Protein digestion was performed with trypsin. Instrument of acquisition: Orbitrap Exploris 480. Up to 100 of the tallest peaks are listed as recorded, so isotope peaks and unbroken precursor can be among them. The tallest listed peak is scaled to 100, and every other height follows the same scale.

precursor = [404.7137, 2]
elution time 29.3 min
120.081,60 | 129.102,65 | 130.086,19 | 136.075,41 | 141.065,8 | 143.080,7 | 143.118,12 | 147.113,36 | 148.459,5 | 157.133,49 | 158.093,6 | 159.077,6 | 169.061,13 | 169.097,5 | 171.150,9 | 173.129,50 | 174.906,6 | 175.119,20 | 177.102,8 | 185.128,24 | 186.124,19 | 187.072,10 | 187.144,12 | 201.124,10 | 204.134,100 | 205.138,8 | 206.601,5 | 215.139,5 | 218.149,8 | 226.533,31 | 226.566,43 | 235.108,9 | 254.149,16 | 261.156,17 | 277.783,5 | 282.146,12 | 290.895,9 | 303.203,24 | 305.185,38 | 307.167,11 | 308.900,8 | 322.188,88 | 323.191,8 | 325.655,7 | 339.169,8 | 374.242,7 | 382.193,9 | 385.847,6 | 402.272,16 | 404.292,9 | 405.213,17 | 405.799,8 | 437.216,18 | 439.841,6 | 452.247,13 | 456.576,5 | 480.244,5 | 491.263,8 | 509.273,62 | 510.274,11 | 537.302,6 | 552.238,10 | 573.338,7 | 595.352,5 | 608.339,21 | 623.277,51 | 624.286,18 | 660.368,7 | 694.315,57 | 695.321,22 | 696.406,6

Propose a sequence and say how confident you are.
EGLGFTGK (99%)

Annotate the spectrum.
| m/z | ion |
|---|---|
| 147.113 | y1 |
| 204.134 | y2 |
| 305.185 | y3 |
| 452.247 | y4 |
| 509.273 | y5 |
| 187.072 | b2 |
| 129.102 | y1-H2O |
| 130.086 | y1-NH3 |
| 186.124 | y2-H2O |
| 491.263 | y5-H2O |
| 169.061 | b2-H2O |
| 282.146 | b3-H2O |
| 339.169 | b4-H2O |
| 159.077 | a2 |
| 120.081 | imm F |
| 205.138 | y2 M+1 |
| 510.274 | y5 M+1 |

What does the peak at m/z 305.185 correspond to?
That peak, m/z 305.185, is y3: the last 3 residues (TGK), charge 1+.

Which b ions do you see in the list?
b2.

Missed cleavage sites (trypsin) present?
Missed sites: 0.

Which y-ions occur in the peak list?
y1, y2, y3, y4 and y5.